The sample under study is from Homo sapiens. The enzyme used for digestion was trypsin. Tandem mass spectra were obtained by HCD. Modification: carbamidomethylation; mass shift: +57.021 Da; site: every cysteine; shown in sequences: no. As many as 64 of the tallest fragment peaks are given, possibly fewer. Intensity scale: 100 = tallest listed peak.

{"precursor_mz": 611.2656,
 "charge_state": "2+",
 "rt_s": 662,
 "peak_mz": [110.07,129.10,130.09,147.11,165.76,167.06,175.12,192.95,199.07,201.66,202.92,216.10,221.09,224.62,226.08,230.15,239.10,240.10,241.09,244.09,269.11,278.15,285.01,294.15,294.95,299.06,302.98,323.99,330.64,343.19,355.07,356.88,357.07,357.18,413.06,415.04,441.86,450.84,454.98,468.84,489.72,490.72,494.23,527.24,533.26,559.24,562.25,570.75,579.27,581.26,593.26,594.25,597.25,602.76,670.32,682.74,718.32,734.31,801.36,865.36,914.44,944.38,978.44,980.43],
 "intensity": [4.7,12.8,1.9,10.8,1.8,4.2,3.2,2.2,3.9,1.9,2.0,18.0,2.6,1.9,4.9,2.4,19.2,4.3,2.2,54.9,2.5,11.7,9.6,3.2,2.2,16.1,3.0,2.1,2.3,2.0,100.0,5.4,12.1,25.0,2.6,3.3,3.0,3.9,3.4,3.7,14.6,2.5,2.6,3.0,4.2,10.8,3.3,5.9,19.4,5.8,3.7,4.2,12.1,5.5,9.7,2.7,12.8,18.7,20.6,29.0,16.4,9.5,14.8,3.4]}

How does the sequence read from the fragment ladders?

The precursor has m/z 611.2656 and charge 2+, which gives a neutral mass of 1220.517 Da.

y series, read from the C-terminus, beginning at water plus a proton (19.018):
y1 147.11: +128.09 = K
y2 278.15: +131.04 = M
y4 494.23: +216.08 = a gap that may be D + T, or E + S (this step gives no order)
y5 581.26: +87.03 = S
y6 718.32: +137.06 = H
y7 865.36: +147.04 = M(+15.99)
y8 978.44: +113.08 = L/I
MH+ minus the last y ion: 243.08 = a gap that may be D + Q, or E + N, or G + W (this step gives no order)

Series: b; read from: N-terminus; start: a proton (1.007):
b2 244.09: +243.08 = a gap that may be D + Q, or E + N, or G + W (this step gives no order)
b3 357.18: +113.09 = L/I
b(n) 944.38: +587.20 = an unread stretch
Between the last b ion and the whole peptide (MH+ - H2O): 259.13 = a gap that may be K + M (this step gives no order)

Combined: [243.08 Da]LM[+15.9949]HS[216.08 Da]MK. These steps give only the mass of each gap. Mass does not tell L from I, so L stands for either.

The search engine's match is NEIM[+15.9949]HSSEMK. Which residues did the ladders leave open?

243.08 Da is NE, whose residues add up to 243.086.
216.08 Da is SE, whose residues add up to 216.075.
Whole peptide: calculated 1220.517 Da, measured 1220.517.

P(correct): 0.99
Peak assignments:
| m/z | ion |
|---|---|
| 110.07 | imm(H) |
| 129.10 | y1-H2O |
| 130.09 | y1-NH3 |
| 147.11 | y1 |
| 216.10 | a2 |
| 226.08 | b2-H2O |
| 244.09 | b2 |
| 278.15 | y2 |
| 357.18 | b3 |
| 489.72 | y8^2 |
| 494.23 | y4 |
| 579.27 | p-CH4SO^2 |
| 581.26 | y5 |
| 602.76 | p-NH3^2 |
| 718.32 | y6 |
| 801.36 | y7-CH4SO |
| 865.36 | y7 |
| 944.38 | b8 |
| 978.44 | y8 |